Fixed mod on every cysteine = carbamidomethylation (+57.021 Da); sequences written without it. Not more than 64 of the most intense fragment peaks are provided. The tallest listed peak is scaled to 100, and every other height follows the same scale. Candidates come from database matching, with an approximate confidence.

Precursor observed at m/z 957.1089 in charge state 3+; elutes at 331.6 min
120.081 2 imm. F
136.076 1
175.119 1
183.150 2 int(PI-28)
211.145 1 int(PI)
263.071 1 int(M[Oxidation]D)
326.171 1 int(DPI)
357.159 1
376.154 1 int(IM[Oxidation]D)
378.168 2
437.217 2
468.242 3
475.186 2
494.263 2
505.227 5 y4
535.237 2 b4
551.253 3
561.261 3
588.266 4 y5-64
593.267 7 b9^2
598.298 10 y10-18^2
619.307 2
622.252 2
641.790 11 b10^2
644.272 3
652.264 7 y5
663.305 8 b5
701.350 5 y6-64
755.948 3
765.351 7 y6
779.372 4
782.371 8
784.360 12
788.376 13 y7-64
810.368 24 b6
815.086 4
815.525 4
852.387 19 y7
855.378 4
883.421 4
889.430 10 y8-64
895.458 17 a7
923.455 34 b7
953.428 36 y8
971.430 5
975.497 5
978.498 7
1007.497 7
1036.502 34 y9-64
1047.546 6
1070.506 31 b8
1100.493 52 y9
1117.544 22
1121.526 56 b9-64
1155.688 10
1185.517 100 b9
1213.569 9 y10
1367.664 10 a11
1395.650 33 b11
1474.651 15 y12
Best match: RAFCQFIM[Oxidation]DPICTLFTSIM[Oxidation]NDEK
Conf.: 99%
Chemical formula: C124H193N31O39S4; Monoisotopic mass: 2868.2955 Da; Explained intensity: 81%; Cleavages seen: 15 of 22; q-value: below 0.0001; Protein: Elongation factor 2, putative (BN1205_043820, B6KID3); Taxon: Toxoplasma gondii; Observed mass: 2868.305 Da

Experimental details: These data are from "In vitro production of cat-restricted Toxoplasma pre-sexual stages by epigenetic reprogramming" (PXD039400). Species listed for the study: Homo sapiens and Toxoplasma gondii RH. Recorded for this sample: strain: RH AP2XII-1 mAID / AP2XI-2 mAID; material: infected human foreskin fibroblast cells; genotype: AP2XII-1 and AP2XI-2 conditional double knockdown (auxin-inducible degron); treatment: indole-3-acetic acid (AP2 depletion); time: 48 h; medium: DMEM with 10% fetal bovine serum. Peptides were generated by digestion with trypsin. Instrument = Q Exactive HF.